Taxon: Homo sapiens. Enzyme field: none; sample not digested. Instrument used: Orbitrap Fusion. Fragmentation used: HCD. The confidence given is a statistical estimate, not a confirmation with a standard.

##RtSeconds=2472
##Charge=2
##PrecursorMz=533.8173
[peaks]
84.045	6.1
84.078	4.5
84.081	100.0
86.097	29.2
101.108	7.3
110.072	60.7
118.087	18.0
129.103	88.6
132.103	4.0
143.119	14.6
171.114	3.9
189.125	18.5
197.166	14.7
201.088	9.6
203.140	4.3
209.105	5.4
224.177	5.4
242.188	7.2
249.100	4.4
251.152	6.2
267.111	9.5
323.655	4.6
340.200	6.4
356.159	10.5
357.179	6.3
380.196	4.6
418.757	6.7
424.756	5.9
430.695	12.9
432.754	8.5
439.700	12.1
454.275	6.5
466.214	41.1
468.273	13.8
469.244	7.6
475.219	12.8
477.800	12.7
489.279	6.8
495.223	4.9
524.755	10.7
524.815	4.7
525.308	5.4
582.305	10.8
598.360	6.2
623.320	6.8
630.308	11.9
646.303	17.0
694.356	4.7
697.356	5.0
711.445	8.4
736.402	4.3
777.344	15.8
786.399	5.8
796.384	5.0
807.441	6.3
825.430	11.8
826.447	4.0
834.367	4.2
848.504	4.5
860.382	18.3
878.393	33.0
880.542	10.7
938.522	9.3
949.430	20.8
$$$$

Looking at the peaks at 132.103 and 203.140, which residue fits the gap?
The interval measures 71.037 and matches alanine (A), residue mass 71.037.

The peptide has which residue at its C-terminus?
L/I = leucine or isoleucine.

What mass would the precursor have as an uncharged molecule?
1065.620 Da, found by subtracting 1.00728 from the m/z and multiplying the difference by 2.

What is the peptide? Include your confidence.
KLKDIEHAL (confidence 99%)

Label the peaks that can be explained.
84.045 is imm E-H2O | 84.081 is imm K-NH3 | 86.097 is imm L/I | 101.108 is a1 | 110.072 is imm H | 132.103 is y1 | 203.140 is y2 | 224.177 is b2-H2O | 242.188 is b2 | 340.200 is y3 | 380.196 is int(IEH) | 432.754 is b7 2+ | 468.273 is b8 2+ | 469.244 is y4 | 495.223 is int(DIEH) | 524.815 is precursor-H2O 2+ | 525.308 is precursor-NH3 2+ | 697.356 is y6 | 807.441 is y7-H2O
Looks chimeric with: KLLQDLHEA [z=2] - 356.159 is y3 | 598.360 is b5 | 711.445 is b6 | 848.504 is b7